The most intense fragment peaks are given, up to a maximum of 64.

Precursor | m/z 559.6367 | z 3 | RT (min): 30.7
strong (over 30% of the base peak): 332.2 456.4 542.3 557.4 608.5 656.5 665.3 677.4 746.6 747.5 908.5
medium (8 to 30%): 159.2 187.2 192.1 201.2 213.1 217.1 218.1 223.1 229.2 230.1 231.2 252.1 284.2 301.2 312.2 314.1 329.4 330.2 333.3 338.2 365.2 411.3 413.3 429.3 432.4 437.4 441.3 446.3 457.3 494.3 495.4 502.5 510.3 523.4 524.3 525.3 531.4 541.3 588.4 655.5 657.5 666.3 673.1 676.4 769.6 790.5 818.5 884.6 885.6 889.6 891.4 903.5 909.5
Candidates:
  NHIENGQDIVTPLVK, probability 0.99
Mods: none
Chemical formula: C73H121N21O24
Calculated monoisotopic mass: 1675.8893 Da
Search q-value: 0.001
Precursor neutral mass: 1675.888 Da
Residues the ladder does not order: N1-H2, N5-G6, P12-K15
Annotated peaks: 252.1 (b2); 365.2 (b3); 456.4 (y4); 457.3 (y4 isotope); 494.3 (b4); 557.4 (y5); 656.5 (y6); 657.5 (y6 isotope); 665.3 (b6); 666.3 (b6 isotope); 769.6 (y7); 884.6 (y8); 885.6 (y8 isotope); 908.5 (b8); 909.5 (b8 isotope)

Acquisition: The sample: organism: enrichment culture (Acetobacterium wieringae and Comamonas sp.); material: cells; medium: H2/bicarbonate minimal medium; treatment: isoprene; time: 10 days. The peptides result from digestion with trypsin. MS instrument: Orbitrap Fusion Lumos | fragmentation: HCD. Fragments were measured at unit resolution, so match them within 0.5 m/z.